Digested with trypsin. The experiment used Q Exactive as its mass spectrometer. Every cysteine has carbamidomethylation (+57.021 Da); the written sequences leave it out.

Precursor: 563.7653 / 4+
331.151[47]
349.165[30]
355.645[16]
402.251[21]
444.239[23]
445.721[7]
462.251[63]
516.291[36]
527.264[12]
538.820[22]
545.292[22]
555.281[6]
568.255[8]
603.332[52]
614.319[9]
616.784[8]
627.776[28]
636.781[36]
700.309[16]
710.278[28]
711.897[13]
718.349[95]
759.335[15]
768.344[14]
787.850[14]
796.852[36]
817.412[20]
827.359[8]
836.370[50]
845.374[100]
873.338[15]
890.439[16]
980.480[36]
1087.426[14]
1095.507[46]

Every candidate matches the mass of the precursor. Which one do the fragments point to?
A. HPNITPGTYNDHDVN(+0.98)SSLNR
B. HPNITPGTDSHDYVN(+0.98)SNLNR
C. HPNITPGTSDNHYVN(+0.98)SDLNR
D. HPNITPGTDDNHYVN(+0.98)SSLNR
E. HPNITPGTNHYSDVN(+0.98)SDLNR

Select B (HPNITPGTDSHDYVN(+0.98)SNLNR). The number of matched b and y ions is 7 for A, 14 for B, 7 for C, 6 for D and 7 for E.

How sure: high, 98%
Annotated peaks: b3-H2O = 331.151, b3 = 349.165, y3 = 402.251, b4-H2O = 444.239, b4 = 462.251, y4 = 516.291, b5-H2O = 545.292, y5 = 603.332, y10++ = 616.784, b12-H2O++ = 627.776, b12++ = 636.781, y6 = 718.349, b14-NH3++ = 759.335, y13++ = 768.344, y14-H2O++ = 787.850, y14++ = 796.852, y7 = 817.412, y15-H2O++ = 836.370, y15++ = 845.374, y8 = 980.480, y9 = 1095.507